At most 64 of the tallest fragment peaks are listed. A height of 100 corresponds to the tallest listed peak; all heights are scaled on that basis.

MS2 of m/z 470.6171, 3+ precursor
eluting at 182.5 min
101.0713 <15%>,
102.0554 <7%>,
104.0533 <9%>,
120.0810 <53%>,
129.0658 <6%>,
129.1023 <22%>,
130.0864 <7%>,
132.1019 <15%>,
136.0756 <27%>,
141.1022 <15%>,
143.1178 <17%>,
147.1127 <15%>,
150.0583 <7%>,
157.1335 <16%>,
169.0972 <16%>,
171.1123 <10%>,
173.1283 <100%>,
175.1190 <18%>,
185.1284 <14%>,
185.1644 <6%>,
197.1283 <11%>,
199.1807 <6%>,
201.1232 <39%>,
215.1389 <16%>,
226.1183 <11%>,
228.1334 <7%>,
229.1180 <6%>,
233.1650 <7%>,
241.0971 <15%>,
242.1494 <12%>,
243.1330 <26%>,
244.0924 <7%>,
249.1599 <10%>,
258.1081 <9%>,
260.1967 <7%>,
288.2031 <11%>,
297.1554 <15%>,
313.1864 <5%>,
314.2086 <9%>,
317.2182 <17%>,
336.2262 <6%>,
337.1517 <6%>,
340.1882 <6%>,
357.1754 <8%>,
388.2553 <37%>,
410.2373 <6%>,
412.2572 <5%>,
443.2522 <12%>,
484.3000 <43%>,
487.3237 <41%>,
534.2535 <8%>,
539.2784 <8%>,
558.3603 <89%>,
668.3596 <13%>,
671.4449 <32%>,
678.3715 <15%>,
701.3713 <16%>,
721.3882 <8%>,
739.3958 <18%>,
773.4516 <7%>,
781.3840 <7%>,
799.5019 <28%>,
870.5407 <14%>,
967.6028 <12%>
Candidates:
- SILEPAGALAVAGLK: 99%
PTMs: none | Elemental formula: C64H112N16O19 | Monoisotopic mass: 1408.8290 Da | Mass error: +0.4 ppm | Stretches of unproven order: S1-I2
Peaks accounted for: 173.13 a(2)+; 558.36 y(6)+; 484.30 y(11)++; 487.32 y(5)+; 201.12 b(2)+; 388.26 y(4)+; 671.44 y(7)+; 799.50 y(9)+; 243.13 internal LE; 129.10 y(1)-H2O+; 739.40 b(8)+; 317.22 y(3)+; 143.12 internal AV-CO; 215.14 internal LE-CO; 169.10 internal PA; 157.13 internal AL-CO; 101.07 internal AG-CO; 147.11 y(1)+; 141.10 internal PA-CO; 297.16 internal PAGA; 185.13 internal AL; 870.54 y(10)+; 668.36 b(7)+; 443.25 b(4)+; 242.15 internal GAL; 226.12 internal PAG; 171.11 internal AV; 314.21 b(3)+; 721.39 b(8)-H2O+; 102.06 imm(E); 228.13 internal VAG; 130.09 y(1)-NH3+; 260.20 y(2)+; 129.07 internal AG; 340.19 internal LEP; 336.23 y(7)++; 410.24 internal PAGAL; 313.19 internal AGAL

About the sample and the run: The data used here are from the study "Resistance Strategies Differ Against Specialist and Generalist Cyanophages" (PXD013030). Sample conditions: organism: Synechococcus; treatment: uninfected. Proteolysis was carried out with trypsin. Tandem mass spectra were obtained on Q Exactive by means of HCD fragmentation.